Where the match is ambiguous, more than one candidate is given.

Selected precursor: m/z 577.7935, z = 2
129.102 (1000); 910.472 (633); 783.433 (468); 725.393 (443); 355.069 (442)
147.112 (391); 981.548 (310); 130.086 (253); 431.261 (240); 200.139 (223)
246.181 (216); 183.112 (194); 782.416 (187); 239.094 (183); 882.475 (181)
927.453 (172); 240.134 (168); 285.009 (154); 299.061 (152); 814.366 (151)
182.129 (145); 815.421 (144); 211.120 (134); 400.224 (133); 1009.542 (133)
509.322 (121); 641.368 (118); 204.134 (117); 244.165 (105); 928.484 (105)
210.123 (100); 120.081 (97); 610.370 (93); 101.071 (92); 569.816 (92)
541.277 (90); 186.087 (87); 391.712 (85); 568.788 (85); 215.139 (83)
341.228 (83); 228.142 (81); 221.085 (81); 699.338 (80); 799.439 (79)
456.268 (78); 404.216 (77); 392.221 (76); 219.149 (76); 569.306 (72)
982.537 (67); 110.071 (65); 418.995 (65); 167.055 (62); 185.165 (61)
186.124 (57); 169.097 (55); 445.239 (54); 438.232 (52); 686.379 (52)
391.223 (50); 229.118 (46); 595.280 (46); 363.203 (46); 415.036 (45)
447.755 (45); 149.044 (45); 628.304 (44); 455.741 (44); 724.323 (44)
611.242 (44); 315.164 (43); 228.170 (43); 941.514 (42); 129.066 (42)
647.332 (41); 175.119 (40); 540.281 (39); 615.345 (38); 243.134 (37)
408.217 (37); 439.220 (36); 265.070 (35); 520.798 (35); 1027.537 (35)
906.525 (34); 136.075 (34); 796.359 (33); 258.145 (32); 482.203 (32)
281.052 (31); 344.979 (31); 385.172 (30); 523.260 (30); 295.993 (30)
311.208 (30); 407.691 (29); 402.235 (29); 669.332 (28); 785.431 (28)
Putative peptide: QVIDASHAEGK, very high
Modifications: none | Elemental formula: C48H79N15O18 | Calculated mass: 1153.5728 Da | Error: -0.3 ppm | Matched intensity: 29% | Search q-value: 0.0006 | Precursor neutral mass: 1153.572 Da
Annotation: 147.112 (y1+), 204.134 (y2+), 404.216 (y4+), 541.277 (y5+), 628.304 (y6+), 699.338 (y7+), 814.366 (y8+), 407.691 (y8++), 927.453 (y9+), 129.102 (y1-H2O+), 130.086 (y1-NH3+), 186.124 (y2-H2O+), 315.164 (y3-H2O+), 523.260 (y5-H2O+), 796.359 (y8-H2O+), 210.123 (b2-H2O+), 438.232 (b4-H2O+), 439.220 (b4-NH3+), 101.071 (a1+), 200.139 (a2+), 568.788 (prec-H2O++), 110.071 (imm H)
Likely also present: ARLPATDGQVK [z=2] - 246.181 (y2+), 341.228 (b3+), 431.261 (y4+), 509.322 (b5+), 610.370 (b6+), 647.332 (y6+), 725.393 (b7+), 782.416 (b8+), 815.421 (y8+), 910.472 (b9+), 1009.542 (b10+)

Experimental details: Cleavage enzyme: trypsin. Instrument for these spectra: Q Exactive HF.